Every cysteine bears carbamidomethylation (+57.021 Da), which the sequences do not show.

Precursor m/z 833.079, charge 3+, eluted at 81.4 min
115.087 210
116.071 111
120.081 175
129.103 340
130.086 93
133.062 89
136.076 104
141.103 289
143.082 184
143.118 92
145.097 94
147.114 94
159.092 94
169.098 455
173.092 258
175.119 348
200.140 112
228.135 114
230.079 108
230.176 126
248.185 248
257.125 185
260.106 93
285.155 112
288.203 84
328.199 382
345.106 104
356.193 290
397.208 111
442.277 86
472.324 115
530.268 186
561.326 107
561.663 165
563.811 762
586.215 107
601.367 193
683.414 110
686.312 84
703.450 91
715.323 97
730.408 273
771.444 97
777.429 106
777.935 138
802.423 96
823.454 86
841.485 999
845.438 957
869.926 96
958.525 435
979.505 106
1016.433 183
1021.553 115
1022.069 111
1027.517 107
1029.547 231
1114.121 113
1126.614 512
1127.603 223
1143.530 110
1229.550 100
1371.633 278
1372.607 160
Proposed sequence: AAGGVWDKELDGGDPAIDEEALIR
Probability: 0.99
Chemical formula: C108H169N29O39; Calculated monoisotopic mass: 2496.2132 Da; Backbone bonds with an ion: 13 of 23; Termini: one end was not made by the enzyme; Residues whose order the peaks leave open: W6-L10, D11-D14, A21-L22
Peak labels: 115.087: a2, 141.103: int(PA-28), 143.082: b2, 159.092: immonium W, 169.098: int(PA), 175.119: y1, 230.079: int(DGG), 257.125: b4, 285.155: int(AGGV), 288.203: y2, 328.199: a5, 345.106: int(DGGD), 356.193: b5, 397.208: int(DPAI), 472.324: y4, 563.811: y10^2+, 601.367: y5, 686.312: b14^2+, 730.408: y6, 845.438: y7, 958.525: y8, 1027.517: b10, 1029.547: y9, 1126.614: y10, 1371.633: b14

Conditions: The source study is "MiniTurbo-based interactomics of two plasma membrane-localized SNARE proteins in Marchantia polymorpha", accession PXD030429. This one is from Marchantia polymorpha. The study sets up miniTurbo-based proximity biotin labelling in the liverwort Marchantia polymorpha, using the plasma membrane SNARE proteins MpSYP12A and MpSYP13B as baits. Streptavidin pulldowns are compared with a Myc co-immunoprecipitation approach to identify candidate interactors of each SNARE. Digestion enzyme: trypsin. Which instrument and fragmentation? Q Exactive and HCD.